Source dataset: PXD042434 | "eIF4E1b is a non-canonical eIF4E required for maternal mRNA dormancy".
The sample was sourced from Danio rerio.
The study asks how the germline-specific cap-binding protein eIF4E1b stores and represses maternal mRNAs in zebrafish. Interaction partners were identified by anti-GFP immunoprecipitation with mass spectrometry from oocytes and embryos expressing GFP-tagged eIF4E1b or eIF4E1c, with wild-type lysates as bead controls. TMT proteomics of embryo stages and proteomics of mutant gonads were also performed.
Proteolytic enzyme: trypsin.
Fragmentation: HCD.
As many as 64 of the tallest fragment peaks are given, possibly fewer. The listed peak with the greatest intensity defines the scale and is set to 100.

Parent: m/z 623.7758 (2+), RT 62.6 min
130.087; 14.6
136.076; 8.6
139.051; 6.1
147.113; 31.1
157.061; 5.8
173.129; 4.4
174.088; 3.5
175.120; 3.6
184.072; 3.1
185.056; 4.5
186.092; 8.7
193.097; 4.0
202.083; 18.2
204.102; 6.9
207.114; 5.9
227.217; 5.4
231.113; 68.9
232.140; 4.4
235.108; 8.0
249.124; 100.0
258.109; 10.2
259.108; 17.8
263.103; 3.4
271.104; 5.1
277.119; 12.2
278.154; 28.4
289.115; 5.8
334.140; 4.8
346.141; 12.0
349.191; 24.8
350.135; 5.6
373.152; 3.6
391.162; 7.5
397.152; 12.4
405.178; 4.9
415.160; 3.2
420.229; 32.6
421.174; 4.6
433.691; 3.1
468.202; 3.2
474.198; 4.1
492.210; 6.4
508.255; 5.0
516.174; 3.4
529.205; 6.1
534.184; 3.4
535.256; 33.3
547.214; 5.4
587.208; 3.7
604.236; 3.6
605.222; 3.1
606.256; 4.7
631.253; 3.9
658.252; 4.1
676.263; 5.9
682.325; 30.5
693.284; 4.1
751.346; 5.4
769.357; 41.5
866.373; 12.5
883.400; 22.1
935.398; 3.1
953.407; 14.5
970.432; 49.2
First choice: EFSNSFDAAMK 99%
Monoisotopic mass: 1245.5336 Da; Precursor mass error: +2.8 ppm; Matched intensity: 72%; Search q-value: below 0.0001; Source protein: Ubiquitin carboxyl-terminal hydrolase (uchl5, Q6NWL6); Position in protein: 116-126; Observed mass: 1245.537 Da; Order taken from the database: E1-F2
Fragment matches:
130.087; 14.6 "y1-NH3"
136.076; 8.6 "unknown"
139.051; 6.1 "unknown"
147.113; 31.1 "y1"
157.061; 5.8 "unknown"
173.129; 4.4 "unknown"
174.088; 3.5 "internal SN-CO"
175.120; 3.6 "unknown"
184.072; 3.1 "internal SN-H2O"
185.056; 4.5 "unknown"
186.092; 8.7 "unknown"
193.097; 4.0 "unknown"
202.083; 18.2 "internal SN"
204.102; 6.9 "unknown"
207.114; 5.9 "internal FS-CO"
227.217; 5.4 "unknown"
231.113; 68.9 "unknown"
232.140; 4.4 "unknown"
235.108; 8.0 "internal FS"
249.124; 100.0 "a2"
258.109; 10.2 "internal DAA"
259.108; 17.8 "b2-H2O"
263.103; 3.4 "internal FD"
271.104; 5.1 "internal SNS-H2O"
277.119; 12.2 "b2"
278.154; 28.4 "y2"
289.115; 5.8 "internal SNS"
334.140; 4.8 "internal FDA"
346.141; 12.0 "b3-H2O"
349.191; 24.8 "y3"
350.135; 5.6 "internal SFD"
373.152; 3.6 "unknown"
391.162; 7.5 "unknown"
397.152; 12.4 "unknown"
405.178; 4.9 "internal FDAA"
415.160; 3.2 "unknown"
420.229; 32.6 "y4"
421.174; 4.6 "internal SFDA"
433.691; 3.1 "y8-NH3(2+)"
468.202; 3.2 "unknown"
474.198; 4.1 "unknown"
492.210; 6.4 "unknown"
508.255; 5.0 "unknown"
516.174; 3.4 "unknown"
529.205; 6.1 "unknown"
534.184; 3.4 "unknown"
535.256; 33.3 "y5"
547.214; 5.4 "b5-H2O"
587.208; 3.7 "unknown"
604.236; 3.6 "unknown"
605.222; 3.1 "unknown"
606.256; 4.7 "unknown"
631.253; 3.9 "unknown"
658.252; 4.1 "unknown"
676.263; 5.9 "unknown"
682.325; 30.5 "y6"
693.284; 4.1 "unknown"
751.346; 5.4 "y7-H2O"
769.357; 41.5 "y7"
866.373; 12.5 "y8-NH3"
883.400; 22.1 "y8"
935.398; 3.1 "unknown"
953.407; 14.5 "y9-NH3"
970.432; 49.2 "y9"